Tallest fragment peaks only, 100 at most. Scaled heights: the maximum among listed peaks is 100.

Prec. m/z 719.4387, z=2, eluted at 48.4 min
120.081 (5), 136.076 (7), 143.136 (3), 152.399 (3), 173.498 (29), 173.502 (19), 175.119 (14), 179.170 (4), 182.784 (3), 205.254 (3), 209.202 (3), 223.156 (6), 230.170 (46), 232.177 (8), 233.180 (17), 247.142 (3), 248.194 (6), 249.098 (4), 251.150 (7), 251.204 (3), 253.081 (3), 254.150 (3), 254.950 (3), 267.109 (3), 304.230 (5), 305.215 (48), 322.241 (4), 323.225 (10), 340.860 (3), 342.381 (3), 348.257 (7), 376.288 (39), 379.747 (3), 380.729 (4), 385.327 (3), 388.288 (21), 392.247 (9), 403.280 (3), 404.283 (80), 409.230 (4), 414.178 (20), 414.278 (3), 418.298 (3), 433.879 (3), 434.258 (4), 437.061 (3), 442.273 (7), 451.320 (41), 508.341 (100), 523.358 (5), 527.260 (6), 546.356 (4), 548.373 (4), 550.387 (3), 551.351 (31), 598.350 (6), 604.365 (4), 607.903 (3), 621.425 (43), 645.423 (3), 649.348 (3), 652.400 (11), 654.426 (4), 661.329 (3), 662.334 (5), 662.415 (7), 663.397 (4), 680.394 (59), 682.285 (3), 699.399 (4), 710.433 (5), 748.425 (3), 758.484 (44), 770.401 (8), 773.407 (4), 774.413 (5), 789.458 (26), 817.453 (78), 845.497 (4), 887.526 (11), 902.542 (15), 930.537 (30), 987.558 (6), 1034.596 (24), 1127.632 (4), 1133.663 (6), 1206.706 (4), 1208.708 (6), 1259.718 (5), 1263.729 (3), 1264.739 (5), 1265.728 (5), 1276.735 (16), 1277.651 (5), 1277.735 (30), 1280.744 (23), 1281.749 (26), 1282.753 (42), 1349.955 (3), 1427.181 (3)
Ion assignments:
451.32  y1 +K(tmtpro)
508.34  y2 +G
621.43  y3 +I
758.48  y4 +H
379.75  y4++
887.53  y5 +E
1034.60  y6 +F
404.28  b1 +(tmtpro)-V
551.35  b2 +F
680.39  b3 +E
817.45  b4 +H
409.23  b4++
930.54  b5 +I
987.56  b6 +G
376.29  a1
523.36  a2
652.40  a3
789.46  a4
902.54  a5
710.43  p-H2O++
223.16  HI-CO internal
249.10  EH-H2O internal
251.15  HI internal
267.11  EH internal
414.18  FEH internal
527.26  FEHI internal
120.08  imm. F
305.22  cleaved tag
Candidate: (tmtpro)-VFEHIGK(tmtpro) (prob. 0.99)
Modified residues: a TMTpro tag on the N-terminus and a TMTpro tag on K7
Monoisotopic mass: 1436.8637 Da
Precursor mass error: -0.6 ppm
Matched intensity: 58%
Neutral mass: 1436.863 Da
Order taken from the database: none

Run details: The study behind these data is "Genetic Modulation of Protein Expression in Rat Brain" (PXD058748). Sample from Rattus norvegicus. Digestion protease: trypsin. The fragmentation method was HCD, and the measurements were made on Orbitrap Fusion.